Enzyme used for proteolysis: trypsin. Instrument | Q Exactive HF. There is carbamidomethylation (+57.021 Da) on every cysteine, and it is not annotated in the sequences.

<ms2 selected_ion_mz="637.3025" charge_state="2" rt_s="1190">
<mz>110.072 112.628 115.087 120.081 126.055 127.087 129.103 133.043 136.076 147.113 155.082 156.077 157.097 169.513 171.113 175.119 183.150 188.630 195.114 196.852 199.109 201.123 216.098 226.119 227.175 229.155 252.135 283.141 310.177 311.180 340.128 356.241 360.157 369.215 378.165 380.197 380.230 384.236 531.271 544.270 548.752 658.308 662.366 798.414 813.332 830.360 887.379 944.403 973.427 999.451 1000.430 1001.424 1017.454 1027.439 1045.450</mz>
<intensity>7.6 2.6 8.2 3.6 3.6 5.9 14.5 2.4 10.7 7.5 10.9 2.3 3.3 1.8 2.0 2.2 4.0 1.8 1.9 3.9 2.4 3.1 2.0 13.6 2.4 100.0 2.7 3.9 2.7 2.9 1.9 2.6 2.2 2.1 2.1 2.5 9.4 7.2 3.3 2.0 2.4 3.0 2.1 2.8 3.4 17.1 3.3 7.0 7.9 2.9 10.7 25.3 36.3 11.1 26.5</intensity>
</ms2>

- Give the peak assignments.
  229.16  y2 +PL
384.24  b4
544.27  b5 +C
658.31  b6 +N
830.36  b8 +GD
887.38  b9 +G
944.40  b10 +G
1045.45  b11 +T
369.22  y4-H2O
813.33  b8-NH3
1027.44  b11-H2O
356.24  a4
1017.45  a11
171.11  internal GI
199.11  internal TP
216.10  internal GGT
133.04  immonium C(cam)

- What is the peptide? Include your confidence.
  - RGGICNGDGGTPL, probability 99%

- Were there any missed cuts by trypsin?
  The missed-cleavage count is 1, with no cut after R1.